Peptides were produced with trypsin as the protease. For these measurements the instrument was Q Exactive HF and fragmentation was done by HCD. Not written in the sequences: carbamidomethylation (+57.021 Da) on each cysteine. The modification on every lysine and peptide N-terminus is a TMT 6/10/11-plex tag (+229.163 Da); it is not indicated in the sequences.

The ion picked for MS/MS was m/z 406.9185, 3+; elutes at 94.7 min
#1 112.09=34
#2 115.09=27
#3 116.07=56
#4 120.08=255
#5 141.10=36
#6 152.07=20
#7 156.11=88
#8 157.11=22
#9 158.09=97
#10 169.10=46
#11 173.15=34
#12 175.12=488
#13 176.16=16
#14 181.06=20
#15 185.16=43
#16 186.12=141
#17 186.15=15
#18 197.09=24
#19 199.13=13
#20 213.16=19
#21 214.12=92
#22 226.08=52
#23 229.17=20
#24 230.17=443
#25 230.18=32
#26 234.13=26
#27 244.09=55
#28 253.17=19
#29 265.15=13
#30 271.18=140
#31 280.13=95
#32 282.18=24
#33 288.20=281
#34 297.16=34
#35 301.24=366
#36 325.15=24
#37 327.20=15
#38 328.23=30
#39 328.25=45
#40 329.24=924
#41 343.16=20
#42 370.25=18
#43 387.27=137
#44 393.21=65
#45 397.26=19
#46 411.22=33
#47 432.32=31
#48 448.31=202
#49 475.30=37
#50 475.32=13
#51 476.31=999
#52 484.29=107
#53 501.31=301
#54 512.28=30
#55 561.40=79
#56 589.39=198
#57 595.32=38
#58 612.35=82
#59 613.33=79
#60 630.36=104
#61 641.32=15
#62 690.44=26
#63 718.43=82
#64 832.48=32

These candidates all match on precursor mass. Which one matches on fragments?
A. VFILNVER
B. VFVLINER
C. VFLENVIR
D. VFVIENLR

C = VFLENVIR. Looking at matched b and y ions, we get 5 for A, 3 for B, 10 for C and 4 for D.

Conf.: 0.99
Fragment ions:
| m/z | ion |
|---|---|
| 175.12 | y1 |
| 288.20 | y2 |
| 387.27 | y3 |
| 501.31 | y4 |
| 630.36 | y5 |
| 329.24 | b1 |
| 476.31 | b2 |
| 589.39 | b3 |
| 718.43 | b4 |
| 832.48 | b5 |
| 157.11 | y1-H2O |
| 158.09 | y1-NH3 |
| 271.18 | y2-NH3 |
| 370.25 | y3-NH3 |
| 484.29 | y4-NH3 |
| 612.35 | y5-H2O |
| 613.33 | y5-NH3 |
| 301.24 | a1 |
| 448.31 | a2 |
| 561.40 | a3 |
| 690.44 | a4 |
| 185.16 | VI-CO internal |
| 186.12 | NV-CO internal |
| 213.16 | VI internal |
| 214.12 | NV internal |
| 226.08 | EN-H2O internal |
| 244.09 | EN internal |
| 325.15 | ENV-H2O internal |
| 327.20 | NVI internal |
| 343.16 | ENV internal |
| 112.09 | imm(R-NH3) |
| 120.08 | imm(F) |
| 230.17 | intact tag |